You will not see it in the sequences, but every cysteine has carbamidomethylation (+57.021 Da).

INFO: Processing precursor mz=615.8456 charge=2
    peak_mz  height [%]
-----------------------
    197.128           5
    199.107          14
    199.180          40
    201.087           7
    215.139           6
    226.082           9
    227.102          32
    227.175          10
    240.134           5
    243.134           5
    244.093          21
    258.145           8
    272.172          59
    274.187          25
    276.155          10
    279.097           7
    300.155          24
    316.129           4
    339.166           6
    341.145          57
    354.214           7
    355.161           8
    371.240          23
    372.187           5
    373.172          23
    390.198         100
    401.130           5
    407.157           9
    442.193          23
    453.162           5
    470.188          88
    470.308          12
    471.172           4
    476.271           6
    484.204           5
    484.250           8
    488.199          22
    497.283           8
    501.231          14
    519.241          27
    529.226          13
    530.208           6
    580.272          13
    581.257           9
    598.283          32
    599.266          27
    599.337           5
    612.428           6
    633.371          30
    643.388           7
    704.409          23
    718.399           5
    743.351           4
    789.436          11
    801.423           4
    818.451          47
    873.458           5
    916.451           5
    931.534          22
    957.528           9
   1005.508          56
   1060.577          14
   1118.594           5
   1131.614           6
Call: VAELNAYVPVR
Confidence: 0.99
Could also be: -
PTMs: none
Chemical formula: C56H91N15O16
Theoretical neutral mass: 1229.6768 Da
Mass error: -0.1 ppm
Matched intensity: 21%
From protein: peptidylprolyl isomerase (CTHT_0030680, G0S447)
Location: 258-268
Taxon: Chaetomium thermophilum
Observed mass: 1229.677 Da
Stretches of unproven order: V10-R11
Peak labels:
- 274.187: y_2
- 371.240: y_3
- 470.308: y_4
- 633.371: y_5
- 704.409: y_6
- 818.451: y_7
- 931.534: y_8
- 1060.577: y_9
- 1131.614: y_10
- 300.155: b_3
- 354.214: y_3-NH3
- 801.423: y_7-NH3

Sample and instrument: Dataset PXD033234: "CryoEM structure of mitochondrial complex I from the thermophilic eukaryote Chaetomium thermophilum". The origin of the sample is Thermochaetoides thermophila. Experimental condition: material: purified mitochondrial complex I. The proteins had been digested by trypsin. Precursors were fragmented using HCD; instrument: Orbitrap Fusion Lumos.